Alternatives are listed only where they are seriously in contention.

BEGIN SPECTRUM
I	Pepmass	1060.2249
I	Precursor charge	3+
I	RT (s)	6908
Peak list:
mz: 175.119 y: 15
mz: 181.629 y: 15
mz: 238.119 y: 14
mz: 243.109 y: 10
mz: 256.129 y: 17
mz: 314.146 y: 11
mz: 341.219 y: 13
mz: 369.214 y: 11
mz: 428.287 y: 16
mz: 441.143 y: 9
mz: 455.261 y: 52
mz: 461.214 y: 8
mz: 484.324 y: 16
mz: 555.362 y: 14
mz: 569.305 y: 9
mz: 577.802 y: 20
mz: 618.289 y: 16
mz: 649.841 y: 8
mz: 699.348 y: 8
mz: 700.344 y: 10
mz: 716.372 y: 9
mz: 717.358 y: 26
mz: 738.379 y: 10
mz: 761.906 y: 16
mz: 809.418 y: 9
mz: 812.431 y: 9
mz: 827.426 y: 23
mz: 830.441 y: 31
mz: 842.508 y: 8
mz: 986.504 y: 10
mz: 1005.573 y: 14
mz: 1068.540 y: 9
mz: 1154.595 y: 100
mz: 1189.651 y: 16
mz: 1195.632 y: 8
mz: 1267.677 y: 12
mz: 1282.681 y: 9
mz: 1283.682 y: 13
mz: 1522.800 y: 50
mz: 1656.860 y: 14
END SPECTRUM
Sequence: DAGFGGLVLPGGSVASSLAPSALPAGNVFNPPNK
Confidence: very likely, 90%
PTMs: none
Molecular formula: C143H224N38O44
Precursor mass error: +2.2 ppm
Share of listed intensity explained: 62%
Bond coverage: 10 of 33
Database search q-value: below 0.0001
Measured neutral mass: 3177.653 Da
Ion assignments: int. APS-H2O 238.119, int. APS 256.129, int. SLAP 369.214, y4 455.261, y5 569.305, y11++ 577.802, b7 618.289, b8-H2O 699.348, y6 716.372, b8 717.358, y15++ 761.906, b9-H2O 812.431, b9 830.441, y9 986.504, y11 1154.595, y12 1267.677, y15 1522.800, b19 1656.860
Probable co-eluting peptide: NQAFIEMNTEEAANTMVNYYTSVAPVLR, 3+, precursor 1059.51. Ions: y1 175.119, b2 243.109, b3 314.146, b4 461.214, y4 484.324, y5 555.362, y8 842.508, y9 1005.573, y11 1282.681

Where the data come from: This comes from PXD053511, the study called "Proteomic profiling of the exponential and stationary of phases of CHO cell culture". The sample was taken from Cricetulus griseus. A non-antibody-producing CHO-K1GS cell line was grown in shake flasks to compare the proteome of exponential and stationary growth phases. Cells were harvested at 96 h (exponential, n = 4 flasks) and at 168 h (stationary, n = 4 flasks) after seeding. Sample details: strain: CHO-K1GS (non-antibody producing); material: cell pellet; medium: CD FortiCHO with 4 mM L-glutamine; treatment: cycloheximide before harvest; dose: 100 µg/ml for 5 min; time: 96 h (exponential phase). The peptides result from digestion with trypsin. Fragmentation was carried out by HCD, with Orbitrap Eclipse as the instrument.